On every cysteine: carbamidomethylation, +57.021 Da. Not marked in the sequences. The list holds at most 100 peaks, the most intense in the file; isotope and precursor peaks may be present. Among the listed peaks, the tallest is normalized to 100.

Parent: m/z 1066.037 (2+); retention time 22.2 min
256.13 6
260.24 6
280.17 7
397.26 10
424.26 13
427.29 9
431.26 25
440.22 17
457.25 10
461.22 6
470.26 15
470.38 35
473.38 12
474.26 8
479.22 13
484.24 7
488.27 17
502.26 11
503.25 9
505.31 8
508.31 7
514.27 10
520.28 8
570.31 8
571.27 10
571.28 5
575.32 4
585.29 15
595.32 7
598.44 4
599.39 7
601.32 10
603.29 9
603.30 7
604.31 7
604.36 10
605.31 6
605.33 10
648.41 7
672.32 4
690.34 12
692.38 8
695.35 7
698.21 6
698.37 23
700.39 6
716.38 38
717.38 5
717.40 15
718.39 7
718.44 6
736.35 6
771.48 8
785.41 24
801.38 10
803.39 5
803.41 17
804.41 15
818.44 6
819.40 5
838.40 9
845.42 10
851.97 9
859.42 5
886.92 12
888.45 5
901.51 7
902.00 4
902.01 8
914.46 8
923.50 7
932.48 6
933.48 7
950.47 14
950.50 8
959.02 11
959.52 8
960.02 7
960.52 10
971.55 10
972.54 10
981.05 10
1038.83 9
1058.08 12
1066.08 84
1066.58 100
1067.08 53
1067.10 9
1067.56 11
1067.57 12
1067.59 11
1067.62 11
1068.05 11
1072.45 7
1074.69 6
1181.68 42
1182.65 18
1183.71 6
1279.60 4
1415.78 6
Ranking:
  TLDTGDLSFPIDEEQPILK (prob. 0.99)
Modified residues: none
Elemental formula: C95H151N21O34
Calculated mass: 2130.0732 Da
Share of listed intensity explained: 28%
Bond coverage: 12 of 18
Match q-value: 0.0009
Protein match: Uncharacterized membrane protein YDL180W (YDL180W, Q12301)
Species: Saccharomyces cerevisiae
Annotation:
260.24,y2
431.26,b4
470.38,y4
488.27,b5
575.32,a6
585.29,b6-H2O
598.44,y5
603.29,b6
698.37,b7-H2O
716.38,b7
717.38,b7 isotope
785.41,b8-H2O
803.41,b8
901.51,y16 2+
932.48,b9-H2O
950.47,b9
959.02,y17 2+
971.55,y8
1181.68,y10
1182.65,y10 isotope
1415.78,y12

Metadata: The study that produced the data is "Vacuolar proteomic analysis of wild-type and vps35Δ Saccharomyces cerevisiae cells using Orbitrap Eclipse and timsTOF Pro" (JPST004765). The sample was sourced from Saccharomyces cerevisiae. Label-free proteomics of vacuoles isolated from wild-type and vps35Δ (retromer-deficient) Saccharomyces cerevisiae BY4741 cells harvested at stationary phase. The aim is to identify retromer cargoes that accumulate on vacuoles when retromer fails and that promote vacuolar membrane curvature linked to lipid droplet degradation. Conditions of this sample: strain: BY4741; material: isolated vacuoles; genotype: vps35 deletion; time: stationary phase. enzyme=trypsin. Fragments were measured at unit resolution, so match them within 0.5 m/z.